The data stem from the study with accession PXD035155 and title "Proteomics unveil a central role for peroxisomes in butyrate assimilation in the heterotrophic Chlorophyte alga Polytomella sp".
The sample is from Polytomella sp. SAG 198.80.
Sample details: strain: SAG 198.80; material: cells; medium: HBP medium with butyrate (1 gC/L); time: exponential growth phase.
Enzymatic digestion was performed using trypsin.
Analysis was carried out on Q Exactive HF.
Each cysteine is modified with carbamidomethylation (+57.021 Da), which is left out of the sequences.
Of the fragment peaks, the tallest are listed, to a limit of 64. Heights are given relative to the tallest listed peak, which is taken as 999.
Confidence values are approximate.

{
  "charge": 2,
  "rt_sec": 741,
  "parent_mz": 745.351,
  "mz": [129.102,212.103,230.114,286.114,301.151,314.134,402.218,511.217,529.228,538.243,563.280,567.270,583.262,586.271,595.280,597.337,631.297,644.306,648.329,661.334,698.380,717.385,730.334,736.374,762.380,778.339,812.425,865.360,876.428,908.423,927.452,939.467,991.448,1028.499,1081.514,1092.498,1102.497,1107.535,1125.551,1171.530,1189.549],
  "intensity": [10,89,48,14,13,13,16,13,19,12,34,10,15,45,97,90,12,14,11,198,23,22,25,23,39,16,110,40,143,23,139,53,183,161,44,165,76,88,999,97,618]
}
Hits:
* ASAAPTDNTPLM[Oxidation]ER: almost certain, 99%
Explained intensity: 87%; Bond coverage: 7 of 13; From protein: oligopeptidase A (PPAR00522_LOCUS4570, A0A7S0UST3)
Ion assignments: {"y(10)-CH4SO": 1125.551, "y(10)": 1189.549, "y(5)": 661.334, "y(8)": 991.448, "y(9)": 1092.498, "y(9)-CH4SO": 1028.499, "y(7)": 876.428, "y(8)-CH4SO": 927.452, "y(7)-CH4SO": 812.425, "y(10)-H2O": 1171.530, "y(10)++": 595.280, "y(5)-CH4SO": 597.337, "b(3)-H2O": 212.103, "b(3)": 230.114, "y(10)-H2O++": 586.271, "y(6)": 762.380, "y(10)-CH4SO++": 563.280, "y(6)-CH4SO": 698.380, "b(10)-H2O": 908.423, "internal PTDNT": 529.228, "y(5)-NH3": 644.306, "internal PTD": 314.134, "b(4)": 301.151, "y(9)-NH3++": 538.243}